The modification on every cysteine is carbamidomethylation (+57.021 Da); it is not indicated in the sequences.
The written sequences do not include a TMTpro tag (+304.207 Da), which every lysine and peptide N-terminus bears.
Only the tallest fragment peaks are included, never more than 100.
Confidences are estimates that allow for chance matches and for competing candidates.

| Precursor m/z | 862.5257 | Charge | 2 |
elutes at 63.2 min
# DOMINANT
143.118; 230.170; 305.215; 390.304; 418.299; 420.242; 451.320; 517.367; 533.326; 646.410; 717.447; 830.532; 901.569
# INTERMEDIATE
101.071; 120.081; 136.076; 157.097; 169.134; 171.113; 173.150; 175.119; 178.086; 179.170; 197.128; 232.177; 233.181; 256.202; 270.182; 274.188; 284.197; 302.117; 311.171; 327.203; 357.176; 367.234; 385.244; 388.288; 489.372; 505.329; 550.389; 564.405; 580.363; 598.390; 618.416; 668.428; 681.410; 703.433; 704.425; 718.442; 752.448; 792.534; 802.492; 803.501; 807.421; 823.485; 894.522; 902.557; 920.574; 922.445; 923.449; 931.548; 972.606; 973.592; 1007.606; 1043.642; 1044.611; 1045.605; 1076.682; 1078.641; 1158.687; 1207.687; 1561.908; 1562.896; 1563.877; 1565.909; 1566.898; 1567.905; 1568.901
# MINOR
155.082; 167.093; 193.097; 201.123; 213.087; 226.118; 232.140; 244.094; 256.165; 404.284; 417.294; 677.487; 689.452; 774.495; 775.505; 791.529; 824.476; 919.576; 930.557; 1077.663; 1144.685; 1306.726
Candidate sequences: {"LVEALAAATEK": "high, 99%"}
Modifications: only the fixed ones | Elemental formula: C65[13C]14H136N14[15N]4O23 | Monoisotopic mass: 1723.0377 Da | Share of listed intensity explained: 45% | Bonds covered: 10 of 10 | Protein: Tudor-interacting repair regulator protein (NUDT16L1, Q9BRJ7) | Location: 188-198 | Observed mass: 1723.037 Da | Residues the ladder does not order: none
Annotated peaks: y1 451.320; b1 418.299; b3 646.410; b4 717.447; intact tag 305.215; b5 830.532; b6 901.569; b2 517.367; a1 390.304; b7 972.606; y5 823.485; y4 752.448; y6 894.522; y3 681.410; y2 580.363; a3 618.416; y7 1007.606; b8 1043.642; y8 1078.641; y9 1207.687; int. ALAA 327.203; a2 489.372; b9 1144.685; int. ALA 256.165; a4 689.452

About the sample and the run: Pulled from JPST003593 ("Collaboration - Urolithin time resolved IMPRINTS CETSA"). Sample organism: Homo sapiens. The sample: strain: HEK293; material: cells; fraction: 18. Enzyme: trypsin. Peptides were fragmented with HCD and the spectra were recorded on Q Exactive.